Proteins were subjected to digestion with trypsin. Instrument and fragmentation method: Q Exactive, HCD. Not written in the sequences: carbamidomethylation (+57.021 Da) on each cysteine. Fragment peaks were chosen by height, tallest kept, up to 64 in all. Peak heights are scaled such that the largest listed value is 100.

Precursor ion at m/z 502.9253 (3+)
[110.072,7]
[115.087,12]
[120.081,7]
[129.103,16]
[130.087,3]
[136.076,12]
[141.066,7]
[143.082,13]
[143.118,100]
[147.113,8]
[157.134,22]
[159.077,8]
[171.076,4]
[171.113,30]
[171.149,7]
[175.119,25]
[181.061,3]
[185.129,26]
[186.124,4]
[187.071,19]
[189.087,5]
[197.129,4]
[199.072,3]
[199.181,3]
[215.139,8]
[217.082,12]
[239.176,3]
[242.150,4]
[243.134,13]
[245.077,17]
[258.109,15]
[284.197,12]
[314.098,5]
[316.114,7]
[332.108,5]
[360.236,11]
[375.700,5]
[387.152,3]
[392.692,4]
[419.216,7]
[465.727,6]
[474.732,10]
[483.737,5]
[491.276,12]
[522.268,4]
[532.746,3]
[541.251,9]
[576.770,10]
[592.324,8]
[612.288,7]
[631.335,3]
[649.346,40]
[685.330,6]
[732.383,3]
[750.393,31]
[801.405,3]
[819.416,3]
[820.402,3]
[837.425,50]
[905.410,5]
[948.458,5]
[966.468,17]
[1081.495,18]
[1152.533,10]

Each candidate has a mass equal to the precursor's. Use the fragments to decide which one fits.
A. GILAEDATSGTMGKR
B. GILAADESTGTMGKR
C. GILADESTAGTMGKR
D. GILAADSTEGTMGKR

Candidate B. b and y ions matched: 12 for A, 18 for B, 10 for C and 14 for D.

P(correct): 99%
Peak labels: 115.087 internal-AA-CO | 141.066 internal-TG-H2O | 143.082 internal-AA | 143.118 a2 | 157.134 internal-LA-CO | 159.077 internal-TG | 171.076 internal-ST-H2O | 171.113 b2 | 175.119 y1 | 185.129 internal-LA | 186.124 internal-GK | 187.071 internal-AD | 189.087 internal-ST | 199.072 internal-ES-H2O | 217.082 internal-ES | 245.077 internal-DE | 258.109 internal-AAD | 284.197 b3 | 314.098 internal-DES-H2O | 316.114 internal-ADE | 332.108 internal-DES | 360.236 y3 | 375.700 y7²⁺ | 387.152 internal-AADE | 419.216 y8²⁺ | 474.732 y9-H2O²⁺ | 483.737 y9²⁺ | 491.276 y4 | 541.251 y10²⁺ | 576.770 y11²⁺ | 592.324 y5 | 612.288 y12²⁺ | 631.335 y6-H2O | 649.346 y6 | 732.383 y7-H2O | 750.393 y7 | 819.416 y8-H2O | 820.402 y8-NH3 | 837.425 y8 | 948.458 y9-H2O | 966.468 y9 | 1081.495 y10 | 1152.533 y11